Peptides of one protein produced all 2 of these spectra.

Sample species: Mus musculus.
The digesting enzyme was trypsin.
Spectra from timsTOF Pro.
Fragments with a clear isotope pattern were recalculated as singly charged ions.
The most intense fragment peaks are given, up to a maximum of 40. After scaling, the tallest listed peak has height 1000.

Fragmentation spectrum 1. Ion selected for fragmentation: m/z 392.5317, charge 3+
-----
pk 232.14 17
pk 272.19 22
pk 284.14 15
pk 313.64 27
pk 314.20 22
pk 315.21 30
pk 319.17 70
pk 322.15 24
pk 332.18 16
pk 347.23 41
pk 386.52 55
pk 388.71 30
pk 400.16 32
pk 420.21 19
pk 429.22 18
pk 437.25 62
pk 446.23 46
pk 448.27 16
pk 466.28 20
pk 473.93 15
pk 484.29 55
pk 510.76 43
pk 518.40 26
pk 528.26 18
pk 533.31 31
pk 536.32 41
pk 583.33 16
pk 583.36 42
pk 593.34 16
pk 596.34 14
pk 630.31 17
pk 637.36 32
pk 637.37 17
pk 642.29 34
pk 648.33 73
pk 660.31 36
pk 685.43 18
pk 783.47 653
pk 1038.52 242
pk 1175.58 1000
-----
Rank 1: HFDKDK(hib)SGR
Probability: 0.90
Ions assigned:
mz,ion
232.14,y2
319.17,y3
322.15,b5^2+
386.52,prec-18^3+
388.71,y6^2+
400.16,b3
420.21,b6-18^2+
429.22,b6^2+
446.23,y7^2+
510.76,y8-18^2+
528.26,b4
533.31,y4
630.31,y5-18
648.33,y5
1038.52,y8
1175.58,prec

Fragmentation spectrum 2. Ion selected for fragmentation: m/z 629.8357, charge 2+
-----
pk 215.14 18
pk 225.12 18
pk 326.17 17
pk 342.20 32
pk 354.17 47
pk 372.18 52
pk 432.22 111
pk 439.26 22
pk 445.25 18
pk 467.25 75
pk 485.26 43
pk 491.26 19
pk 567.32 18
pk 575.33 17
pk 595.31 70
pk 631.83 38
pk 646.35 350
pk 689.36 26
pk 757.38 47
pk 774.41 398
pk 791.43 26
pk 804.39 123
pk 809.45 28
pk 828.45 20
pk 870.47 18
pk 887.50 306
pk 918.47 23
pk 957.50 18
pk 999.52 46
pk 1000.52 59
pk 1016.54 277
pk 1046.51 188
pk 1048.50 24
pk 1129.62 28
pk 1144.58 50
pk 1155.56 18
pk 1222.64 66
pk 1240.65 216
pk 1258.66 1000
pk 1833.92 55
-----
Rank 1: ELELQK(hib)EQR
Probability: 0.90
Ions assigned:
mz,ion
215.14,a2
225.12,b2-18
354.17,b3-18
372.18,b3
432.22,y3
467.25,b4-18
485.26,b4
595.31,b5-18
646.35,y4
757.38,y5-17
774.41,y5
809.45,b6-18
870.47,y6-17
887.50,y6
999.52,y7-17
1016.54,y7
1129.62,y8
1258.66,prec

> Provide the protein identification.
Spectrin alpha chain, non-erythrocytic 1 (Sptan1, P16546).